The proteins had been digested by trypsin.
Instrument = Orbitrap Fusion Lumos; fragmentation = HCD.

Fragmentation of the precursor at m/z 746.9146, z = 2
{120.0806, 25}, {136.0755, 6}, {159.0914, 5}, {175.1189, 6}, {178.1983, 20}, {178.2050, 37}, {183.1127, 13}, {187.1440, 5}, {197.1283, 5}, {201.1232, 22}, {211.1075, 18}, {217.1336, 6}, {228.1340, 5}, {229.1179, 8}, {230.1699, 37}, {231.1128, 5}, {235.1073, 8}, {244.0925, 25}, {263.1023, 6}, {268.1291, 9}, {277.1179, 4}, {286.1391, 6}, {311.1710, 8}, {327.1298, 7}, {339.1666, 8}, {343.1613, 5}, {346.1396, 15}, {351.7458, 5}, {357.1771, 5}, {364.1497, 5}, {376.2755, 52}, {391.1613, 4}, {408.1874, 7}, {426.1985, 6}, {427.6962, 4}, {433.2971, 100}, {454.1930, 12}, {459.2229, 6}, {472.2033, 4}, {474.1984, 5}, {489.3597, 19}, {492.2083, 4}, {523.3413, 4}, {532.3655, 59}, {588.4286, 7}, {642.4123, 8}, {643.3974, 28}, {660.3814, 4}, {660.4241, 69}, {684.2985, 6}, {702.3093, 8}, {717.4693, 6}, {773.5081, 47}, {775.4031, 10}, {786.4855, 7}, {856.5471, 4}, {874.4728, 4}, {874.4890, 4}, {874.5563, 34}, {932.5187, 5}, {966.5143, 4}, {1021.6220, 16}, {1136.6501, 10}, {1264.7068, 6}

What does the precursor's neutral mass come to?
It is 1491.815 Da, since (m/z − 1.00728) × 2 gives that value.

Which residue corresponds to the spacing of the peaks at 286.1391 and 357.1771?
Gap: 71.0380 | Match: alanine (A) | Residue mass: 71.0371

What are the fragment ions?
120.0806 -> imm. F | 201.1232 -> a2 | 211.1075 -> b2-H2O | 228.1340 -> internal QV | 229.1179 -> b2 | 230.1699 -> whole tag | 235.1073 -> internal DF-CO | 244.0925 -> internal GAD | 263.1023 -> internal DF | 268.1291 -> b3-H2O | 286.1391 -> b3 | 339.1666 -> b4-H2O | 343.1613 -> internal VGAD | 346.1396 -> internal DFT-H2O | 357.1771 -> b4 | 364.1497 -> internal DFT | 376.2755 -> y1 | 391.1613 -> internal GADF | 433.2971 -> y2 | 454.1930 -> b5-H2O | 472.2033 -> b5 | 532.3655 -> y3 | 642.4123 -> y4-H2O | 643.3974 -> y4-NH3 | 660.4241 -> y4 | 702.3093 -> b7-H2O | 773.5081 -> y5 | 856.5471 -> y6-H2O | 874.5563 -> y6 | 1021.6220 -> y7 | 1136.6501 -> y8 | 1264.7068 -> y10

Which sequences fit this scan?
EVGADFTIQVGK(+229.16)
How sure: 99%

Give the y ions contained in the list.
y1, y2, y3, y4, y5, y6, y7, y8 and y10.

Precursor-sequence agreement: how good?
Calculation gives m/z 746.9141, hence an error of +0.7 ppm.

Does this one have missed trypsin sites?
No, none.